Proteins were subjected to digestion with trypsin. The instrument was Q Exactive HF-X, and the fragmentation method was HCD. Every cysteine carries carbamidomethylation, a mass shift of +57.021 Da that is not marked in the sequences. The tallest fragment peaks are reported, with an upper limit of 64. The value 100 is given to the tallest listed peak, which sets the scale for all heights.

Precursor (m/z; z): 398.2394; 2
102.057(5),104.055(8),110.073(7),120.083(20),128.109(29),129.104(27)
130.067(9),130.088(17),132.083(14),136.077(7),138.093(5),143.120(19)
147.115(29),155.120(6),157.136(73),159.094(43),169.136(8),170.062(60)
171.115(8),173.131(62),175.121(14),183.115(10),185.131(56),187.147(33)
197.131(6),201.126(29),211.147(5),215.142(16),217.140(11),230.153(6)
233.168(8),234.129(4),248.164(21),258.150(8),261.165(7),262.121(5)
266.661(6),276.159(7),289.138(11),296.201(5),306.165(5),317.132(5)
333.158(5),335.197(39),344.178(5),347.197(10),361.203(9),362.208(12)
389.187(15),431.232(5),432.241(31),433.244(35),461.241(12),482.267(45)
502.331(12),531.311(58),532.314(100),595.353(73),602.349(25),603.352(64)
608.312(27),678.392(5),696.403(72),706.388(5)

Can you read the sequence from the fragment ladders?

In neutral form, the 2+ precursor at m/z 398.2394 has a mass of 794.464 Da.

For the y series, read from the C-terminus and start from water plus a proton (19.018):
y1 147.115: +128.097 = K
y2 248.164: +101.049 = T
y3 335.197: +87.033 = S
y4 482.267: +147.070 = F
y5 595.353: +113.086 = L/I
y6 696.403: +101.050 = T
Subtract the last y ion from the whole peptide (MH+): 99.07 = V

It matches VTLFSTK, which is 794.454 Da by calculation. The masses do not tell L from I, so that choice is not read from the ladders.

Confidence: very strong, 99%
Identified fragments:
m/z 147.12: y1
m/z 248.16: y2
m/z 335.20: y3
m/z 482.27: y4
m/z 595.35: y5
m/z 696.40: y6
m/z 201.13: b2
m/z 129.10: y1-H2O
m/z 130.09: y1-NH3
m/z 230.15: y2-H2O
m/z 678.39: y6-H2O
m/z 183.12: b2-H2O
m/z 296.20: b3-H2O
m/z 173.13: a2
m/z 120.08: immonium F